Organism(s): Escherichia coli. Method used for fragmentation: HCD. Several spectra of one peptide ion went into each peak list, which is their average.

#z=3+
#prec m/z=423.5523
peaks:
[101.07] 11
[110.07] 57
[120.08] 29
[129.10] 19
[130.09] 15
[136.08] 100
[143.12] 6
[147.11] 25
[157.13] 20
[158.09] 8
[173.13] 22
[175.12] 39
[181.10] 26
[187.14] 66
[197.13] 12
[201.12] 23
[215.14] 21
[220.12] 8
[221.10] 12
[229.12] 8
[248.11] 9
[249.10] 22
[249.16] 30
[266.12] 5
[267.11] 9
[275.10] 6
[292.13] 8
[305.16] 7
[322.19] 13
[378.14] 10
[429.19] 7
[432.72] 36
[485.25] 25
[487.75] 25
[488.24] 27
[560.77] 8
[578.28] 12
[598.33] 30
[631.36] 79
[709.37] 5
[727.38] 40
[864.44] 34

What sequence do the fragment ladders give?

In neutral form, the 3+ precursor at m/z 423.5523 has a mass of 1267.635 Da.

The y-ion series, read from the C-terminus, with a start of 19.018 (water plus a proton):
y1 175.12: +156.10 = R
y2 322.19: +147.07 = F
y3 485.25: +163.06 = Y
y4 598.33: +113.08 = L/I
y5 727.38: +129.05 = E
y6 864.44: +137.06 = H
Step from the last y ion to MH+: 404.20 = a gap of unknown composition

Together the steps give <404.20>HELYFR, with each open stretch written as its mass. Each L may be isoleucine.

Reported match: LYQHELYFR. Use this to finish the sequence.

404.20 = LYQ (calculated 404.206)
The peptide's calculated mass is 1267.635 Da.

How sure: 99%
Fragment matches: imm. Q at 101.07; imm. H at 110.07; imm. F at 120.08; imm. Y at 136.08; y1-NH3 at 158.09; y1 at 175.12; internal HE-H2O at 249.10; a2 at 249.16; internal QH at 266.12; internal HE at 267.11; internal YQ at 292.13; y2-NH3 at 305.16; y2 at 322.19; internal YQH at 429.19; y6^2 at 432.72; y3 at 485.25; y7-H2O^2 at 487.75; y7-NH3^2 at 488.24; y8^2 at 578.28; y4 at 598.33; y5-H2O at 709.37; y5 at 727.38; y6 at 864.44